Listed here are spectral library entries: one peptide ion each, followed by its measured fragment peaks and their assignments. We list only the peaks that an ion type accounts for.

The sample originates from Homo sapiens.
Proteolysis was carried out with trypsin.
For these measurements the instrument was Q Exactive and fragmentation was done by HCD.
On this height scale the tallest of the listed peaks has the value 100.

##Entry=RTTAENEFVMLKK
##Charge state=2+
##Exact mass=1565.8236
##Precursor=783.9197
#	m/z	RA	label
1	120.08	16	F immonium
2	129.10	100	y1-H2O
3	130.09	9	y1-NH3
4	147.11	16	y1
5	242.19	16	internal LK
6	257.20	5	y2-H2O
7	275.21	27	y2
8	388.29	12	y3
9	401.69	5	b7 2+
10	475.22	10	b8 2+
11	519.33	10	y4
12	524.76	15	b9 2+
13	559.28	6	b5
14	673.33	3	b6
15	774.38	4	a7
16	774.91	9	precursor-H2O 2+
17	775.41	17	precursor-NH3 2+
18	802.37	21	b7
19	921.44	6	a8
20	949.44	30	b8
21	1020.51	13	a9
22	1048.51	43	b9
23	1151.55	12	a10
24	1179.55	57	b10
25	1264.64	26	a11
26	1275.60	4	b11-NH3
27	1292.63	57	b11
28	1420.73	12	b12
$$$$
Probability correct: 0.99

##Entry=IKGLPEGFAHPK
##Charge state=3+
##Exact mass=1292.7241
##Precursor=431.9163
#	m/z	RA	label
1	102.06	25	E immonium
2	110.07	68	H immonium
3	120.08	59	F immonium
4	129.10	100	y1-H2O
5	130.09	25	y1-NH3
6	141.10	11	b3-H2O 2+
7	147.11	30	y1
8	226.16	8	y2-H2O
9	244.17	35	y2
10	299.21	10	b3
11	413.19	11	internal GFAH
12	441.73	17	y8 2+
13	452.26	13	y4
14	656.35	28	y6
15	785.40	10	y7
16	882.44	7	y8
$$$$
Probability correct: 0.99

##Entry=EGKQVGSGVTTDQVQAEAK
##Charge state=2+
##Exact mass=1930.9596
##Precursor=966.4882
#	m/z	RA	label
1	147.11	8	y1
2	218.15	20	y2
3	228.13	8	internal QV
4	297.16	19	b3-H2O
5	315.17	15	b3
6	329.18	8	y3-H2O
7	347.19	13	y3
8	413.25	9	internal GKQV
9	418.23	19	y4
10	425.21	32	b4-H2O
11	443.22	38	b4
12	524.28	22	b5-H2O
13	525.27	13	b5-NH3
14	542.29	32	b5
15	546.29	29	y5
16	645.36	12	y6
17	773.41	20	y7
18	800.40	10	y16-H2O 2+
19	842.44	12	b9
20	873.45	13	y17 2+
21	888.45	12	y8
22	957.48	53	precursor-H2O 2+
23	989.49	17	y9
24	1090.54	50	y10
25	1159.56	9	b12
26	1189.60	10	y11
27	1246.63	41	y12
28	1333.66	24	y13
29	1390.68	100	y14
30	1489.75	52	y15
31	1617.81	14	y16
$$$$
Probability correct: 0.99

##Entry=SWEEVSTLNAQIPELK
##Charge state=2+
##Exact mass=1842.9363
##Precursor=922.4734
#	m/z	RA	label
1	129.10	16	y1-H2O
2	130.09	4	y1-NH3
3	147.11	7	y1
4	159.09	8	W immonium
5	187.11	3	internal VS
6	227.10	11	internal PE
7	241.08	3	internal EE-H2O
8	242.19	3	y2-H2O
9	246.12	20	a2
10	259.09	14	internal EE
11	260.20	19	y2
12	274.12	36	b2
13	314.15	4	internal NAQ
14	340.19	11	internal IPE
15	358.16	6	internal EEV
16	403.16	15	b3
17	427.23	5	internal LNAQ
18	445.17	6	internal WEE
19	468.29	3	y4-H2O
20	486.29	100	y4
21	504.21	3	a4
22	514.19	4	b4-H2O
23	532.20	17	b4
24	599.38	10	y5
25	603.28	3	a5
26	613.26	6	b5-H2O
27	631.27	7	b5
28	710.40	3	y6-NH3
29	727.43	4	y6
30	798.48	7	y7
31	912.52	19	y8
32	1025.60	10	y9
33	1117.51	3	b10
34	1126.65	10	y10
35	1213.68	31	y11
36	1312.73	9	y12
37	1441.79	6	y13
$$$$
Probability correct: 0.99

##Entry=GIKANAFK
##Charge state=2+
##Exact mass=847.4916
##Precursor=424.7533
#	m/z	RA	label
1	84.08	49	K-NH3 immonium
2	86.10	31	L/I immonium
3	87.06	3	N immonium
4	101.11	2	K immonium
5	120.08	28	F immonium
6	129.10	100	y1-H2O
7	130.09	22	y1-NH3
8	143.12	87	a2
9	147.11	30	y1
10	171.11	8	b2
11	186.09	4	internal AN
12	242.19	2	internal IK
13	257.12	9	internal ANA
14	276.17	2	y2-H2O
15	294.18	9	y2
16	331.19	16	y6-NH3 2+
17	333.15	3	internal NAF
18	339.70	20	y6 2+
19	352.23	2	b4-H2O
20	365.22	5	y3
21	370.24	3	b4
22	385.22	5	internal KANA
23	396.24	3	y7 2+
24	462.24	2	y4-NH3
25	479.26	8	y4
26	484.29	3	b5
27	538.30	2	b6-NH3
28	550.30	39	y5
29	555.33	7	b6
30	661.37	3	y6-NH3
31	678.39	35	y6
32	685.37	5	b7-NH3
$$$$
Probability correct: 0.99